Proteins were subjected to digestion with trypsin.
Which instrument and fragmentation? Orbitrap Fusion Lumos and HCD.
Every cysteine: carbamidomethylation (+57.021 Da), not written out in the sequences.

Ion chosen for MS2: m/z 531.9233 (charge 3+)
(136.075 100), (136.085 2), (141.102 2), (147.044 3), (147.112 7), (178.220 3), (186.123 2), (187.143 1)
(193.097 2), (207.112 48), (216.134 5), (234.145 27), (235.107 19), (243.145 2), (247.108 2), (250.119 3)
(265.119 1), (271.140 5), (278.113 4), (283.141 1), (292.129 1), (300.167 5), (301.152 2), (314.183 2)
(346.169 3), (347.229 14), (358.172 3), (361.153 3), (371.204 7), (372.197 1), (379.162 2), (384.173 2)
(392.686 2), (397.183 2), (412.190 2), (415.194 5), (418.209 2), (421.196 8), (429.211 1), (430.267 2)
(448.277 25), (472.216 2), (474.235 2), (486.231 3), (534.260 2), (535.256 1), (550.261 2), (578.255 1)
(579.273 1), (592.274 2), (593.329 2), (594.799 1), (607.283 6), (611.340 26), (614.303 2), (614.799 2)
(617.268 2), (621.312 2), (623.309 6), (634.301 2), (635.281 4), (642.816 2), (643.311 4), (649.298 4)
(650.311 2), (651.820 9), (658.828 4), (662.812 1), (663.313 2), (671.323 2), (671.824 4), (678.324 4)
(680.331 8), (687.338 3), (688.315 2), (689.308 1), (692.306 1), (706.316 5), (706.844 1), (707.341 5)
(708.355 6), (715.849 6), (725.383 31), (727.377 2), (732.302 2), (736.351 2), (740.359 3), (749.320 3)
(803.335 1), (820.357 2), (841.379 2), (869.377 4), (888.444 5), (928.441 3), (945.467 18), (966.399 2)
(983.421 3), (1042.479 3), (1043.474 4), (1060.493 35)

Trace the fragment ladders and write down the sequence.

The precursor appears at m/z 531.9233 with charge 3+; its neutral mass is 1592.748 Da.

y ions in order from the C-terminus, measured from water plus a proton (19.018):
y1 147.112: +128.094 = K
y2 234.145: +87.033 = S
y3 347.229: +113.084 = L/I
y4 448.277: +101.048 = T
y5 611.340: +163.063 = Y
y6 725.383: +114.043 = N
y7 888.444: +163.061 = Y
y8 945.467: +57.023 = G
y9 1060.493: +115.026 = D
Step from the final y ion to the whole peptide (MH+): 533.26 = an unassigned stretch

b series, N-terminal end first, starting from the mass of a proton (1.007):
b2 235.107: +234.100 = maybe A + Y, or F + S, or H + P; order not shown
b3 292.129: +57.022 = G
b ion 649.298: +357.169 = an unassigned stretch
b ion 706.316: +57.018 = G
b ion 869.377: +163.061 = Y
b ion 983.421: +114.044 = N

Given the precursor mass, the b ion at 292.129 and the y ion at 1060.493 break bonds that are 242.14 apart: maybe E + L/I, or K + N; order not shown

These steps get as far as <234.100>G<242.14>DGYNYTLSK, leaving the gaps open. L is written for L/I.

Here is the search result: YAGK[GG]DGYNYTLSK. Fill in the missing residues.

234.100 Da is YA, whose residues add up to 234.100.
242.14 Da is K[GG], whose residues add up to 242.138.
Its calculated mass is 1592.747 Da, and the precursor gives 1592.748.

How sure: 0.99
Fragment assignments: Imm-Y (136.075), y1 (147.112), a2 (207.112), y2-H2O (216.134), y2 (234.145), b2 (235.107), internal-YT-H2O (247.108), internal-YN-CO (250.119), internal-YT (265.119), internal-YN (278.113), b3 (292.129), internal-GK[GG] (300.167), y3 (347.229), internal-K[GG]D (358.172), internal-NYT-H2O (361.153), internal-AGK[GG] (371.204), internal-NYT (379.162), internal-GK[GG]D (415.194), y4-H2O (430.267), y4 (448.277), internal-GK[GG]DG (472.216), internal-AGK[GG]D (486.231), internal-K[GG]DGY (578.255), y5-H2O (593.329), y5 (611.340), y10-H2O++ (642.816), y10-NH3++ (643.311), b5 (649.298), y10++ (651.820), y11-H2O++ (671.323), y11-NH3++ (671.824), a6 (678.324), y11++ (680.331), b6 (706.316), y12-H2O++ (706.844), y12-NH3++ (707.341), y6-NH3 (708.355), y12++ (715.849), y6 (725.383), a7 (841.379), b7 (869.377), y7 (888.444), y8-NH3 (928.441), y8 (945.467), b8-NH3 (966.399), b8 (983.421), y9-H2O (1042.479), y9-NH3 (1043.474), y9 (1060.493)